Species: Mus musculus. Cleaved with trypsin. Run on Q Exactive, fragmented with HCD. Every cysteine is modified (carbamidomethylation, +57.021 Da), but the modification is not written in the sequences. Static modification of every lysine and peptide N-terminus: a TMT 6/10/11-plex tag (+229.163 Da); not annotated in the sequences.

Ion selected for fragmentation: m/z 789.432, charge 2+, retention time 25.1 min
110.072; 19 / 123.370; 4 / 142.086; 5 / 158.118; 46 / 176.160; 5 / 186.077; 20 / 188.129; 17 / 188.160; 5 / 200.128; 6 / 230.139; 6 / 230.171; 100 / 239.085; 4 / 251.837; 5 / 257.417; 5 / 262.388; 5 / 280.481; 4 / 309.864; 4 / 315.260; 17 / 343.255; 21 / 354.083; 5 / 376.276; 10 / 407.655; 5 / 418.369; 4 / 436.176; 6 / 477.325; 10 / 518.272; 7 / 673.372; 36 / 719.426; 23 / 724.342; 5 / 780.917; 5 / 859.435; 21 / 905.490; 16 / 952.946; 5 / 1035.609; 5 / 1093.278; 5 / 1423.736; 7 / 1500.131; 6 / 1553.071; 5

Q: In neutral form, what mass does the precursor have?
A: It comes to 1576.849 Da, via (m/z − 1.00728) × 2.

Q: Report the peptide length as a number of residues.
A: Residue count: 10.

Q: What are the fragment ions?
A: 376.276 -> y1 +K | 477.325 -> y2 +T | 719.426 -> y4 +NQ | 905.490 -> y6 +AD | 343.255 -> b1 +L | 673.372 -> b4 +SQD | 859.435 -> b6 +AD | 315.260 -> a1 | 780.917 -> precursor-NH3^2 | 230.171 -> cleaved tag

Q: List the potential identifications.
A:
1. LSQDADNQTK (confidence 0.98)

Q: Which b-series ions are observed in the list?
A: b1, b4 and b6.